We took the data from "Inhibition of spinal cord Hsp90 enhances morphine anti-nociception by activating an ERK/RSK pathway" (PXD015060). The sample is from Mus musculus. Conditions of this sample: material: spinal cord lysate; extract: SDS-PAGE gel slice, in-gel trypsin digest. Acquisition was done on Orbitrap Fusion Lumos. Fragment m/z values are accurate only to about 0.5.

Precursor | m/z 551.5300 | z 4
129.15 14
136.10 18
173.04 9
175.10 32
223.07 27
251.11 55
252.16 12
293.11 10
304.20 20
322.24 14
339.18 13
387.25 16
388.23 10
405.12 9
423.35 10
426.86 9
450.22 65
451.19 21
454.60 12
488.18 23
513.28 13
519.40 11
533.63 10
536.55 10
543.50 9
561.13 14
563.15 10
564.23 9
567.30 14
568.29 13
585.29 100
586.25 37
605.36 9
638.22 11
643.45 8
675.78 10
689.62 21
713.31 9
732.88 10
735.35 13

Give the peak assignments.
- 175.10: y1
- 387.25: y3
- 488.18: y4
- 585.29: y5
- 293.11: y5++
- 713.31: y6
- 251.11: b2
- 322.24: b3
- 450.22: b4
- 735.35: b7
- 567.30: y5-H2O
- 304.20: b3-H2O
- 223.07: a2
- 689.62: b12++ or y18+++
- 451.19: b4 13C
- 586.25: y5 13C

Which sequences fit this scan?
1. HLAQIGDEM(ox)DHNIQPTLVR | confident

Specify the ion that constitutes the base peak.
m/z 585.29 is y5: the last 5 residues (PTLVR), charge 1+.

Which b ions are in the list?
b2, b3, b4 and b7.